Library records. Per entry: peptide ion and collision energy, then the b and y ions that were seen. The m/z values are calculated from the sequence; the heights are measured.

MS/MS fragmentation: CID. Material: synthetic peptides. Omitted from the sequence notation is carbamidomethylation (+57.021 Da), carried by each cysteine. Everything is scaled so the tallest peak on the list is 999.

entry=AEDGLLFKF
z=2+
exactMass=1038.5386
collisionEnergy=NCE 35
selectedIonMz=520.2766
(166.086, 350) <y1>; (201.087, 300) <b2>; (277.670, 10) <y4²⁺>; (294.181, 519) <y2>
(316.114, 120) <b3>; (373.135, 60) <b4>; (420.237, 20) <y7²⁺>; (437.737, 170) <b8²⁺>
(441.250, 549) <y3>; (484.758, 50) <y8²⁺>; (486.219, 500) <b5>; (554.334, 519) <y4>
(599.304, 470) <b6>; (667.418, 50) <y5>; (724.439, 190) <y6>; (746.372, 789) <b7>
(839.466, 889) <y7>; (874.467, 999) <b8>
$$$$

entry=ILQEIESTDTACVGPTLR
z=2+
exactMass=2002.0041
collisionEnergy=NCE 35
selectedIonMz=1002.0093
(355.234, 20) <b3>; (484.277, 80) <b4>; (486.303, 300) <y4>; (487.758, 70) <y9²⁺>
(543.325, 999) <y5>; (545.271, 40) <y10²⁺>; (595.795, 20) <y11²⁺>; (597.361, 90) <b5>
(642.393, 280) <y6>; (726.403, 160) <b6>; (760.375, 10) <y14²⁺>; (802.424, 579) <y7>
(813.435, 40) <b7>; (824.896, 10) <y15²⁺>; (873.461, 220) <y8>; (888.925, 110) <y16²⁺>
(914.483, 70) <b8>; (945.467, 10) <y17²⁺>; (974.509, 230) <y9>; (1029.510, 70) <b9>
(1089.536, 330) <y10>; (1130.558, 140) <b10>; (1190.583, 160) <y11>; (1201.595, 180) <b11>
(1277.615, 360) <y12>; (1361.625, 120) <b12>; (1406.658, 310) <y13>; (1460.694, 350) <b13>
(1517.715, 190) <b14>; (1519.742, 90) <y14>; (1648.785, 30) <y15>; (1715.816, 10) <b16>
(1828.900, 30) <b17>
$$$$

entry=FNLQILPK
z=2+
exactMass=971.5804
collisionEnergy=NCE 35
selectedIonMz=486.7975
(147.113, 60) <y1>; (244.166, 849) <y2>; (262.119, 659) <b2>; (356.242, 70) <y6²⁺>
(357.250, 529) <y3>; (375.203, 260) <b3>; (470.334, 420) <y4>; (503.261, 80) <b4>
(598.392, 490) <y5>; (616.345, 240) <b5>; (711.476, 999) <y6>; (729.429, 470) <b6>
(825.519, 150) <y7>; (826.482, 100) <b7>
$$$$

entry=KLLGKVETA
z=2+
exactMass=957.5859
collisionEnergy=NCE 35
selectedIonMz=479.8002
(191.103, 123) <y2>; (242.186, 136) <b2>; (320.145, 25) <y3>; (355.270, 148) <b3>
(384.753, 49) <b7²⁺>; (412.292, 74) <b4>; (419.214, 25) <y4>; (435.276, 321) <b8²⁺>
(540.387, 99) <b5>; (547.309, 25) <y5>; (604.330, 308) <y6>; (639.455, 74) <b6>
(717.414, 999) <y7>; (768.498, 210) <b7>; (830.498, 740) <y8>
$$$$

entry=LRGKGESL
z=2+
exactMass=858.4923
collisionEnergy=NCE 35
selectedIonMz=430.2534
(132.102, 60) <y1>; (219.134, 190) <y2>; (228.158, 20) <b4²⁺>; (256.669, 20) <b5²⁺>
(270.192, 70) <b2>; (321.190, 130) <b6²⁺>; (327.214, 20) <b3>; (348.177, 40) <y3>
(364.706, 569) <b7²⁺>; (373.711, 999) <y7²⁺>; (455.309, 90) <b4>; (512.330, 60) <b5>
(590.314, 80) <y6>; (641.373, 240) <b6>; (728.405, 110) <b7>; (746.416, 50) <y7>
$$$$

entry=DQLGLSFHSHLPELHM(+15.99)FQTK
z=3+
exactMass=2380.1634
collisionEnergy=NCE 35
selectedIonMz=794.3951
(244.093, 87) <b2>; (248.160, 14) <y2>; (357.177, 72) <b3>; (376.219, 14) <y3>
(404.195, 29) <y6²⁺>; (414.198, 58) <b4>; (460.737, 87) <y7²⁺>; (493.241, 14) <b9²⁺>
(523.287, 29) <y4>; (525.258, 29) <y8²⁺>; (527.282, 43) <b5>; (561.770, 116) <b10²⁺>
(573.784, 420) <y9²⁺>; (614.314, 58) <b6>; (618.312, 188) <b11²⁺>; (630.326, 188) <y10²⁺>
(666.838, 58) <b12²⁺>; (670.323, 72) <y5>; (698.856, 43) <y11²⁺>; (731.360, 145) <b13²⁺>
(742.372, 130) <y12²⁺>; (761.383, 72) <b7>; (787.902, 29) <b14²⁺>; (807.382, 87) <y6>
(810.901, 72) <y13²⁺>; (856.431, 87) <b15²⁺>; (884.435, 174) <y14²⁺>; (898.442, 43) <b8>
(920.466, 87) <y7>; (927.951, 565) <y15²⁺>; (929.949, 43) <b16²⁺>; (984.493, 174) <y16²⁺>
(985.474, 58) <b9>; (1013.004, 999) <y17²⁺>; (1049.508, 43) <y8>; (1067.512, 72) <b18²⁺>
(1069.546, 565) <y18²⁺>; (1118.036, 72) <b19²⁺>; (1122.533, 72) <b10>; (1146.561, 275) <y9>
(1235.617, 188) <b11>; (1259.645, 29) <y10>; (1461.712, 14) <b13>
$$$$

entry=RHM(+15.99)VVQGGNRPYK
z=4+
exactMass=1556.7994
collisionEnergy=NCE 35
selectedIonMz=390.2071
(147.113, 184) <y1>; (155.592, 20) <y2²⁺>; (221.105, 306) <b3²⁺>; (256.471, 571) <b6³⁺>
(270.639, 754) <b4²⁺>; (294.167, 387) <b2>; (307.163, 82) <y8³⁺>; (310.176, 41) <y2>
(320.173, 449) <b5²⁺>; (339.190, 20) <y5²⁺>; (340.186, 102) <y9³⁺>; (367.701, 20) <y6²⁺>
(373.209, 143) <y10³⁺>; (384.203, 285) <b6²⁺>; (396.212, 204) <y7²⁺>; (407.229, 61) <y3>
(412.713, 41) <b7²⁺>; (416.884, 82) <b11³⁺>; (422.220, 285) <y11³⁺>; (441.203, 224) <b3>
(460.241, 979) <y8²⁺>; (471.239, 265) <b12³⁺>; (509.775, 999) <y9²⁺>; (540.271, 347) <b4>
(559.309, 265) <y10²⁺>; (576.296, 41) <b10²⁺>; (632.827, 102) <y11²⁺>; (639.340, 102) <b5>
(791.416, 82) <y7>; (919.474, 20) <y8>
$$$$

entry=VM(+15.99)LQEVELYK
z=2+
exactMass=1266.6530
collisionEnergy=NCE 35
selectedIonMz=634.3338
(247.111, 220) <b2>; (310.176, 80) <y2>; (360.195, 90) <b3>; (423.260, 90) <y3>
(488.254, 70) <b4>; (511.282, 20) <y8²⁺>; (552.303, 170) <y4>; (584.800, 220) <y9²⁺>
(617.296, 70) <b5>; (651.371, 120) <y5>; (716.365, 70) <b6>; (780.414, 220) <y6>
(845.407, 50) <b7>; (908.472, 330) <y7>; (958.491, 70) <b8>; (1021.556, 999) <y8>
(1121.555, 110) <b9>; (1168.592, 20) <y9>
$$$$

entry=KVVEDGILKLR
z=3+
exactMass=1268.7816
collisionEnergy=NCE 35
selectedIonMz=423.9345
(144.605, 10) <y2²⁺>; (175.119, 50) <y1>; (208.653, 20) <y3²⁺>; (228.171, 20) <b2>
(265.195, 150) <y4²⁺>; (288.203, 110) <y2>; (321.737, 40) <y5²⁺>; (327.239, 10) <b3>
(350.247, 529) <y6²⁺>; (371.211, 20) <b7²⁺>; (407.761, 200) <y7²⁺>; (416.298, 190) <y3>
(456.282, 20) <b4>; (472.282, 150) <y8²⁺>; (491.800, 20) <b9²⁺>; (521.816, 909) <y9²⁺>
(529.382, 290) <y4>; (548.342, 20) <b10²⁺>; (571.309, 999) <b5>; (628.330, 60) <b6>
(699.488, 40) <y6>; (741.414, 50) <b7>; (814.515, 30) <y7>; (854.498, 20) <b8>
(943.557, 30) <y8>
$$$$

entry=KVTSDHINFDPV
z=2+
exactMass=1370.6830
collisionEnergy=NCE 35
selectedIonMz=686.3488
(215.139, 390) <y2>; (228.171, 160) <b2>; (330.166, 140) <y3>; (477.234, 10) <y4>
(521.769, 40) <b9²⁺>; (522.243, 30) <y9²⁺>; (531.277, 60) <b5>; (579.283, 380) <b10²⁺>
(591.277, 40) <y5>; (622.301, 60) <y11²⁺>; (627.809, 120) <b11²⁺>; (668.336, 709) <b6>
(704.361, 20) <y6>; (781.420, 170) <b7>; (841.420, 70) <y7>; (895.463, 100) <b8>
(956.447, 10) <y8>; (1042.532, 190) <b9>; (1043.479, 80) <y9>; (1144.527, 70) <y10>
(1157.559, 999) <b10>; (1243.595, 50) <y11>
$$$$

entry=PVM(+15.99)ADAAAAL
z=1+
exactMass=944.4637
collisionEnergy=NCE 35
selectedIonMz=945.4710
(344.164, 40) <b3>; (415.201, 40) <b4>; (530.228, 180) <b5>; (601.265, 100) <b6>
(672.302, 220) <b7>; (743.339, 639) <b8>; (749.350, 20) <y8>; (814.376, 999) <b9>
(848.418, 10) <y9>
$$$$

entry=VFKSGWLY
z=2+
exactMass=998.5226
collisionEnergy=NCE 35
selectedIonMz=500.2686
(182.081, 340) <y1>; (247.144, 250) <b2>; (295.165, 130) <y2>; (353.190, 10) <b6²⁺>
(375.239, 60) <b3>; (409.732, 190) <b7²⁺>; (450.734, 30) <y7²⁺>; (462.271, 20) <b4>
(481.245, 60) <y3>; (519.293, 30) <b5>; (538.266, 10) <y4>; (625.298, 130) <y5>
(705.372, 180) <b6>; (753.393, 999) <y6>; (818.456, 739) <b7>; (900.461, 170) <y7>
$$$$